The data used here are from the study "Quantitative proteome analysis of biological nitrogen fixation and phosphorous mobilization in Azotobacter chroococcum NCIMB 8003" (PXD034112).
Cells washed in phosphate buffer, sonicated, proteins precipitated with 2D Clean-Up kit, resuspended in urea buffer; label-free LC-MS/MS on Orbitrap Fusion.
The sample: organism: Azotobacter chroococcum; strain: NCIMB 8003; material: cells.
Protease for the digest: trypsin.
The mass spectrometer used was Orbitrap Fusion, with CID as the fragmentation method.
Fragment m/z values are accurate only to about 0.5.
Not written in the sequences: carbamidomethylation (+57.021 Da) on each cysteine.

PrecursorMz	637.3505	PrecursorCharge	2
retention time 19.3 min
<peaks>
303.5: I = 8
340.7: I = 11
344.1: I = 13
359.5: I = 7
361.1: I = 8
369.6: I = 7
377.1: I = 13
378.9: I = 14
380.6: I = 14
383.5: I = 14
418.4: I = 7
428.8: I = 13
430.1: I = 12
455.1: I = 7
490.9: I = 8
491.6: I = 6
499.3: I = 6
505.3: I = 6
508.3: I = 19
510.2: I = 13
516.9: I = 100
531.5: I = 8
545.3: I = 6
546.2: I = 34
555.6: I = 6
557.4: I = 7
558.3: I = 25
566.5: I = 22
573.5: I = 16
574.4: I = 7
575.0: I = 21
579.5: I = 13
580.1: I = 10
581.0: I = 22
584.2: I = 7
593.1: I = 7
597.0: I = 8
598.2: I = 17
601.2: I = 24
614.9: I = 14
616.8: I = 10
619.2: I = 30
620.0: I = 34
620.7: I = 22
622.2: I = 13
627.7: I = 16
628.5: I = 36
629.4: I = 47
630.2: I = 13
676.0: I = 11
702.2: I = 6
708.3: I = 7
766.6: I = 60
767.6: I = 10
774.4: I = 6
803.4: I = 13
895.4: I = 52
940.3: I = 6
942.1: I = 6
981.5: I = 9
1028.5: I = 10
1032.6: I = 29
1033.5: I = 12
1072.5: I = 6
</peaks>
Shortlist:
1) LQHEHAQLAAR (confidence 99%)
Formula: C54H88N20O16 | Theoretical neutral mass: 1272.6687 Da | Error: +13.9 ppm | Explained intensity: 42% | Bonds covered: 7 of 10 | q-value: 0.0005 | Stretches of unproven order: Q7-A9, A10-R11
Assignments: 516.9 y9++ | 766.6 y7 | 895.4 y8 | 629.4 y6 | 628.5 precursor-H2O++ | 1032.6 y9 | 558.3 y5 | 581.0 y10++ | 508.3 b4 | 630.2 y6 M+1 | 1033.5 y9 M+1 | 767.6 y7 M+1 | 1028.5 b9 | 361.1 b3-H2O